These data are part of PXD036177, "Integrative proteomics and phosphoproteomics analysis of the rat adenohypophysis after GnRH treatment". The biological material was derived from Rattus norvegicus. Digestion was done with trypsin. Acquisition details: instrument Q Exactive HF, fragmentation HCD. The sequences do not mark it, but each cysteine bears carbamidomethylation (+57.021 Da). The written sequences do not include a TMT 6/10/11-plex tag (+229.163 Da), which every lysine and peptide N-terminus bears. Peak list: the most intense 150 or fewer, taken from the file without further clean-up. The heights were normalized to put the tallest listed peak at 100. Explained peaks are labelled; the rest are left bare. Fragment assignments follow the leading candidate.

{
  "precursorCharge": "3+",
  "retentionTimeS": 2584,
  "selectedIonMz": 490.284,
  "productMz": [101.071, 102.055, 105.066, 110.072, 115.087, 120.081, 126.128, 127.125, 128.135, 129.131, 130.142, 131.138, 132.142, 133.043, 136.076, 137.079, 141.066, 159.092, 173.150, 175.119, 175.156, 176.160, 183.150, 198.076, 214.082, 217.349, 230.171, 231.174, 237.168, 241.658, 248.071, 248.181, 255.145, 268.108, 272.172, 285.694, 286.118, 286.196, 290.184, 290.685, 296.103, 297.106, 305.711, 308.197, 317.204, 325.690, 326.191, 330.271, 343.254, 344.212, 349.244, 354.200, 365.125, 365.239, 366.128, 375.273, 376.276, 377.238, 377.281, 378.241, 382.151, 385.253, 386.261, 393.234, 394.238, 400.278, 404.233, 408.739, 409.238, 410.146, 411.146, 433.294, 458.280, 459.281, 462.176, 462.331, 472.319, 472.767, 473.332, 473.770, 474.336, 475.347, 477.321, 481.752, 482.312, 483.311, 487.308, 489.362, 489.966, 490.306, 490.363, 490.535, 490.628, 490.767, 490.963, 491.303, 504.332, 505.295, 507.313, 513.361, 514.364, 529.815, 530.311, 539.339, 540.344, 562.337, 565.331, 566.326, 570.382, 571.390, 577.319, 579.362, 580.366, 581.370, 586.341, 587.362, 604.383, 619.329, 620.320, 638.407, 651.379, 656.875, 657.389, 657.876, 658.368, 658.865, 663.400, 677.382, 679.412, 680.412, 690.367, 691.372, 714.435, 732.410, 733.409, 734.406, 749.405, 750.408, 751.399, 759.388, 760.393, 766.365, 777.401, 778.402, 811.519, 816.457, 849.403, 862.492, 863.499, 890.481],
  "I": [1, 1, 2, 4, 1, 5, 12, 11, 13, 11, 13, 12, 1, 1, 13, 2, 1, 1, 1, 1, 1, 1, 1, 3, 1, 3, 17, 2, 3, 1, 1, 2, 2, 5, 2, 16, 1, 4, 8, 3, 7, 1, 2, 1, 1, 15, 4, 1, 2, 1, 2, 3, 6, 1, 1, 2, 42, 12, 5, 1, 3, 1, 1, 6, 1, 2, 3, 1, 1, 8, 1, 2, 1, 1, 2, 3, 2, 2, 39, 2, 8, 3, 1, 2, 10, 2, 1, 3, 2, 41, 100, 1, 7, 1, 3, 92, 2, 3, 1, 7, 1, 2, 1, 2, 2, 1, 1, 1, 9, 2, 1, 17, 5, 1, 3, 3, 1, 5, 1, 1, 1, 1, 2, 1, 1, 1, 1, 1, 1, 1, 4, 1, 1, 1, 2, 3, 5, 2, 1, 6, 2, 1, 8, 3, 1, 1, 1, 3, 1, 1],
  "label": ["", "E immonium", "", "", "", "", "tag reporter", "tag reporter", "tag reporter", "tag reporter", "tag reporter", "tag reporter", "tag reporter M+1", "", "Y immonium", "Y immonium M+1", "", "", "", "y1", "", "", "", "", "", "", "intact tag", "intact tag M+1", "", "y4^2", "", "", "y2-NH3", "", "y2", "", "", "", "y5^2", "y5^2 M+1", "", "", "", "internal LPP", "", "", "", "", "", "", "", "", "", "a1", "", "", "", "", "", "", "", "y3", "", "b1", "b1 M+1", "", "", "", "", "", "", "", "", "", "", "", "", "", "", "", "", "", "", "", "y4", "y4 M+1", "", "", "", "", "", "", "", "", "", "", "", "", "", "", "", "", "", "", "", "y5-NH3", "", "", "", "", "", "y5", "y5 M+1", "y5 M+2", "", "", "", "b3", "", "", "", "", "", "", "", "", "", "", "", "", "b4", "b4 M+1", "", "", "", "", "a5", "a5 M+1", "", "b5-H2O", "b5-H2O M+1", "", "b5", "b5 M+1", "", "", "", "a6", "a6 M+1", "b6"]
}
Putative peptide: YPEASLPPLPR (99%)
Share of listed intensity explained: 27%